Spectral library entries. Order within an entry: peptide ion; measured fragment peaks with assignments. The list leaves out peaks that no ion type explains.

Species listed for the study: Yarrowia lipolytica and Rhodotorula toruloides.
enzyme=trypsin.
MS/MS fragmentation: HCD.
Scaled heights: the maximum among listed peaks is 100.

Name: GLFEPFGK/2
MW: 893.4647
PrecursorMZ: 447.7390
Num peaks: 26
120.080 40 imm F
129.101 3 y1-H2O
143.117 100 a2
147.111 2 y1
171.112 18 b2
186.122 3 y2-H2O
204.133 16 y2
217.132 5 int. PF-CO
224.630 1 y4²⁺
245.127 5 int. PF
249.122 20 int. FE-CO
277.117 22 int. FE
302.149 4 int. PFG
318.180 6 b3
351.201 8 y3
353.680 2 y6-H2O²⁺
362.686 9 y6²⁺
374.170 2 int. FEP
419.227 2 y7²⁺
430.243 7 y4-H2O
438.734 4 parent-H2O²⁺
521.239 1 int. FEPF
559.286 21 y5-H2O
577.297 19 y5
706.354 2 y6-H2O
724.365 100 y6
Chance of being right: 99%

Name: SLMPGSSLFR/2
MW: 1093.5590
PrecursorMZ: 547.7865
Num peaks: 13
173.127 24 a2
175.118 2 y1
201.122 31 b2
332.163 4 b3
373.203 3 y7-H2O²⁺
382.208 53 y7²⁺
447.728 20 y8²⁺
522.299 2 y4
609.335 3 y5
666.356 11 y6
746.381 1 y7-NH3
763.409 100 y7
894.448 13 y8
Chance of being right: 99%

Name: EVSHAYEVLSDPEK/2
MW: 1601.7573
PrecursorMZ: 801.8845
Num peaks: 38
110.071 13 imm H
129.101 6 y1-H2O
130.086 6 y1-NH3
147.112 12 y1
201.123 12 a2
225.098 11 int. SH
227.102 12 int. PE
296.135 7 int. SHA
373.208 92 y3
425.213 7 a4
435.198 13 b4-H2O
453.209 14 b4
488.234 9 y4
496.252 8 a5
506.236 11 b5-H2O
524.246 24 b5
575.266 16 y5
644.314 33 y11²⁺
669.297 6 b6-H2O
678.823 5 y12-H2O²⁺
687.309 14 b6
687.830 37 y12²⁺
688.345 18 y6
737.362 6 y13²⁺
787.419 11 y7
792.879 100 parent-H2O²⁺
798.340 7 b7-H2O
816.350 15 b7
897.410 10 b8-H2O
915.420 22 b8
916.458 17 y8
1028.503 12 b9
1079.523 48 y9
1150.559 52 y10
1212.550 20 b11-H2O
1230.560 30 b11
1287.618 7 y11
1374.648 10 y12
Chance of being right: 99%

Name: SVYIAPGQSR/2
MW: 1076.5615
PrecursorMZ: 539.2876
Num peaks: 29
136.075 31 imm Y
159.112 31 a2
175.118 2 y1
187.107 17 b2
249.159 24 int. YI-CO
263.138 1 int. VY
272.645 6 y5²⁺
277.154 18 int. YI
283.139 1 int. PGQ
308.163 8 y6²⁺
332.160 2 b3-H2O
348.191 9 int. YIA
350.170 40 b3
435.260 4 a4
445.244 3 b4-H2O
446.238 5 y8²⁺
447.232 3 y4
463.254 10 b4
506.298 2 a5
516.282 3 b5-H2O
527.257 2 y5-NH3
530.282 1 parent-H2O²⁺
534.291 4 b5
544.283 100 y5
597.312 2 y6-H2O
598.296 2 y6-NH3
615.320 90 y6
728.404 38 y7
891.467 47 y8
Chance of being right: 99%